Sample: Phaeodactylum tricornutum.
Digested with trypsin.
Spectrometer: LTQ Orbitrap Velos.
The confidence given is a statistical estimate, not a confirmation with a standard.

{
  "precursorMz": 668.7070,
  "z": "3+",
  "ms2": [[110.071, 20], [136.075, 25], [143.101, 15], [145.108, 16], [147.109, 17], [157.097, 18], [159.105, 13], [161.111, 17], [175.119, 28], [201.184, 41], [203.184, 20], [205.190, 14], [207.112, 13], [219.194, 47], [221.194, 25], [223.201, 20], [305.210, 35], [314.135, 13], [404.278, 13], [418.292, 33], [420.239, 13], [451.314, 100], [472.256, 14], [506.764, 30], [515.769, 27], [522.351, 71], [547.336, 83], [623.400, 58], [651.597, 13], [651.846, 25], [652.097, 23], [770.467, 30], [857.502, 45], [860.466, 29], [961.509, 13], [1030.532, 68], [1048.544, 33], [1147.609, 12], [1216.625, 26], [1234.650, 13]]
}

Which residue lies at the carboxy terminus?
Lysine, written K.

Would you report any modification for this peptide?
Yes, the peptide is modified: an iTRAQ 8-plex tag on the N-terminus and an iTRAQ 8-plex tag on K13.

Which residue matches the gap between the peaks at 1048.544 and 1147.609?
Peak-to-peak difference 99.065; matches valine (V), residue mass 99.068.

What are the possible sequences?
(itraq8)-LEPTDTSVSFTAK(itraq8)
Confidence: high

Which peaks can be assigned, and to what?
451.314	y1+
522.351	y2+
623.400	y3+
770.467	y4+
857.502	y5+
418.292	b1+
547.336	b2+
860.466	b5+
961.509	b6+
1048.544	b7+
1147.609	b8+
1234.650	b9+
1030.532	b7-H2O+
1216.625	b9-H2O+
314.135	internal-PTD
305.210	intact tag